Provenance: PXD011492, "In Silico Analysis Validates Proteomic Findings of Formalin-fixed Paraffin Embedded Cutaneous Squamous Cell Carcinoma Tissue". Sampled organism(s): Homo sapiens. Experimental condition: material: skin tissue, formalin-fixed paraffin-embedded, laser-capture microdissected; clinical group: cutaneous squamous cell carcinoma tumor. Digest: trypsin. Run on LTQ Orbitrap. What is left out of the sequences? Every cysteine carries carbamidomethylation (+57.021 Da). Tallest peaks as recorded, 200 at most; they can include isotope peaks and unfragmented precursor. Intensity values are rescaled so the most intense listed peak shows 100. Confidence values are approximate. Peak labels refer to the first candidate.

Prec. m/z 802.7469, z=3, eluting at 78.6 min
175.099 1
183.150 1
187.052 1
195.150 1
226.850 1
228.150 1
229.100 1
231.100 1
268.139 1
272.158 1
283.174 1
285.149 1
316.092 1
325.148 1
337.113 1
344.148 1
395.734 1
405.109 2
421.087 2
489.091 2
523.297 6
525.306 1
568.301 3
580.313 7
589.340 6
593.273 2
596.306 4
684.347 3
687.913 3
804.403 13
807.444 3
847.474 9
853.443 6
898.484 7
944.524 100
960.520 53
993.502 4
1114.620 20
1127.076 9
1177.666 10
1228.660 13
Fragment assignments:
283.174 int. PGK
325.148 b4+
395.734 y8++
523.297 y5+
568.301 int. PGKDGL
580.313 y6+
593.273 b8-H2O+
847.474 y9+
898.484 y19++
944.524 y10+
1114.620 y12+
1228.660 y13+
Candidate sequences:
* GPP[Oxidation]GSAGAPGKDGLNGLPGPIGPPGPR, 0.35
Neutral mass: 2405.219 Da